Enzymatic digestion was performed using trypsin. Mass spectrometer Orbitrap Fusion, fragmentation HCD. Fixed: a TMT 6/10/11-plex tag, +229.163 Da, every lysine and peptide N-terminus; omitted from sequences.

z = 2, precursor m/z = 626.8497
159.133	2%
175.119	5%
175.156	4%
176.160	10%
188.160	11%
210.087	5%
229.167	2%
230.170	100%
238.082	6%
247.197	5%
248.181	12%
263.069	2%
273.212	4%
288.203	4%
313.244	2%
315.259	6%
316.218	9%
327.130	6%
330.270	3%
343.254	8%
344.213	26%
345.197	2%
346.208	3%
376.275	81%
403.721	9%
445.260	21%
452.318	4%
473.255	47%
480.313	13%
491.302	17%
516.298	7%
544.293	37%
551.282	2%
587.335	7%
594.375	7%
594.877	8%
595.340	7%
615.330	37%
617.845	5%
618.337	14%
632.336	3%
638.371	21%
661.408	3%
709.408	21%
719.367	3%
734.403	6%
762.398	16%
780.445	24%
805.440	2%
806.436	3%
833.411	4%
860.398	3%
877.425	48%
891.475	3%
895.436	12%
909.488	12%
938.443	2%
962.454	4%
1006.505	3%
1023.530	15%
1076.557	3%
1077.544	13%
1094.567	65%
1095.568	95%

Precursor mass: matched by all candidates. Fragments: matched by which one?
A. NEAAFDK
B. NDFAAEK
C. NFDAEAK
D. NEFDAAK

The answer is NEAAFDK, option A. A count of matched b and y ions gives 12 for A, 4 for B, 4 for C and 6 for D.

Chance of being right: 99%
Labelled peaks: 376.275 (y1+), 491.302 (y2+), 638.371 (y3+), 709.408 (y4+), 780.445 (y5+), 909.488 (y6+), 344.213 (b1+), 473.255 (b2+), 544.293 (b3+), 615.330 (b4+), 762.398 (b5+), 877.425 (b6+), 891.475 (y6-H2O+), 860.398 (b6-NH3+), 316.218 (a1+), 445.260 (a2+), 516.298 (a3+), 587.335 (a4+), 734.403 (a5+), 617.845 (precursor-H2O++), 618.337 (precursor-NH3++), 230.170 (tag ion)